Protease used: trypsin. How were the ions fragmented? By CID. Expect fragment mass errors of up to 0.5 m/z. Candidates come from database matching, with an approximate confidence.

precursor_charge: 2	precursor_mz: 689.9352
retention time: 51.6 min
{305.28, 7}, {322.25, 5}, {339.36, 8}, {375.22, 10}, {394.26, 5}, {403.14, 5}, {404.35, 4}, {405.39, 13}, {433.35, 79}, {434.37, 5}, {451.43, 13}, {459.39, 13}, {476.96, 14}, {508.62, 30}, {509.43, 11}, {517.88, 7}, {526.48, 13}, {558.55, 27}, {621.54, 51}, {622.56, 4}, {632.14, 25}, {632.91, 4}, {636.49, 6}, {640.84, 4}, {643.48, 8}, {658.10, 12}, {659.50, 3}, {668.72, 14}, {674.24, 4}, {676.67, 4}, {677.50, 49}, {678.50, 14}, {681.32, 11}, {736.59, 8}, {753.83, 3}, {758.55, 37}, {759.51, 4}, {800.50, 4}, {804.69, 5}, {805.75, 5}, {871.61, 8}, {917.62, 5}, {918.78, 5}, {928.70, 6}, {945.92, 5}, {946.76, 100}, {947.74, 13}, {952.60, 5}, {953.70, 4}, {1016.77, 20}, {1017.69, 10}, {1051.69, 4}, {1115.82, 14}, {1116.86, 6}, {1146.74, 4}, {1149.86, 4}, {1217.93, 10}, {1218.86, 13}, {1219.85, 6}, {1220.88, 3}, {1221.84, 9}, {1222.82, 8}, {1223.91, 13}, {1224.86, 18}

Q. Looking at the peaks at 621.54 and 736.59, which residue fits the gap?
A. Here the gap is 115.05, a match for aspartate (D) with its residue mass of 115.03.

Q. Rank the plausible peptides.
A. [+304.2071]-QPLDLGK[+304.2071]
Posterior probability: 98%

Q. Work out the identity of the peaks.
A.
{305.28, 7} [?], {322.25, 5} [?], {339.36, 8} [?], {375.22, 10} [?], {394.26, 5} [?], {403.14, 5} [?], {404.35, 4} [?], {405.39, 13} [a1], {433.35, 79} [b1], {434.37, 5} [?], {451.43, 13} [y1], {459.39, 13} [?], {476.96, 14} [?], {508.62, 30} [y2], {509.43, 11} [y2 isotope], {517.88, 7} [?], {526.48, 13} [?], {558.55, 27} [?], {621.54, 51} [y3], {622.56, 4} [y3 isotope], {632.14, 25} [?], {632.91, 4} [?], {636.49, 6} [?], {640.84, 4} [?], {643.48, 8} [b3], {658.10, 12} [?], {659.50, 3} [?], {668.72, 14} [?], {674.24, 4} [?], {676.67, 4} [?], {677.50, 49} [?], {678.50, 14} [?], {681.32, 11} [precursor-H2O^2], {736.59, 8} [y4], {753.83, 3} [?], {758.55, 37} [b4], {759.51, 4} [b4 isotope], {800.50, 4} [?], {804.69, 5} [?], {805.75, 5} [?], {871.61, 8} [b5], {917.62, 5} [?], {918.78, 5} [?], {928.70, 6} [?], {945.92, 5} [?], {946.76, 100} [y6], {947.74, 13} [y6 isotope], {952.60, 5} [?], {953.70, 4} [?], {1016.77, 20} [?], {1017.69, 10} [?], {1051.69, 4} [?], {1115.82, 14} [?], {1116.86, 6} [?], {1146.74, 4} [?], {1149.86, 4} [?], {1217.93, 10} [?], {1218.86, 13} [?], {1219.85, 6} [?], {1220.88, 3} [?], {1221.84, 9} [?], {1222.82, 8} [?], {1223.91, 13} [?], {1224.86, 18} [?]